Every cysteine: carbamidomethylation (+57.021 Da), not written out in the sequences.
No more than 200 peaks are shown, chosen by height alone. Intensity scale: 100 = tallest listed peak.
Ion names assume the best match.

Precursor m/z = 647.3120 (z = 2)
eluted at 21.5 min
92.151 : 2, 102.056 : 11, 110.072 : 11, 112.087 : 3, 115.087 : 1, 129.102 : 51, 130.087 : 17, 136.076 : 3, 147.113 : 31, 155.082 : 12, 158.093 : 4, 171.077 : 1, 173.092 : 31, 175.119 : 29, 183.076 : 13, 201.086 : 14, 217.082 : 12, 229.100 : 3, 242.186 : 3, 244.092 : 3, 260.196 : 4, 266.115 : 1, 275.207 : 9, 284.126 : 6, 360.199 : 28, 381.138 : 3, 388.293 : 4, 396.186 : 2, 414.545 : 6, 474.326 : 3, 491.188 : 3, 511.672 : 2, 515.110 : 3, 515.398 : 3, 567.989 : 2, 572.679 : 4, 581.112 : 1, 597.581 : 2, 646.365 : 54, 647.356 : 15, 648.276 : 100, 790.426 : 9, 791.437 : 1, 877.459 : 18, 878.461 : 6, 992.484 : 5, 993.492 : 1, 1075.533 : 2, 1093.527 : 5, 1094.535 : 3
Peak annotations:
y1-H2O+ 129.102
a2+ 173.092
y1+ 147.113
y8+ 877.459
y1-NH3+ 130.087
b2+ 201.086
b2-H2O+ 183.076
internal TD 217.082
a1+ 102.056
y7+ 790.426
y2+ 275.207
b3-H2O+ 284.126
y8+ iso1 878.461
y10+ 1093.527
y9+ 992.484
y3+ 388.293
internal LK 242.186
y10+ iso1 1094.535
y10-H2O+ 1075.533
y9+ iso1 993.492
Top hit: EATDSGTEDLKK [0.99]
Formula: C52H88N14O24; Calculated mass: 1292.6096 Da; Mass error: -0.1 ppm; Cleavages seen: 7 of 11; Neutral mass: 1292.609 Da; Residues whose order the peaks leave open: E1-A2, G6-D9

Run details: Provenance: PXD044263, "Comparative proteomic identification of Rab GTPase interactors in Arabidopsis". organism=Arabidopsis thaliana. Conditions of this sample: strain: Col-0; material: roots; treatment: naphthyl acetic acid; dose: 5 µM; time: 3 days after treatment (17 days growth); medium: 0.3x Murashige and Skoog, 1% sucrose, liquid; extract: anti-GFP co-immunoprecipitation of crosslinked microsomes. Protease: trypsin. The instrument used was Q Exactive.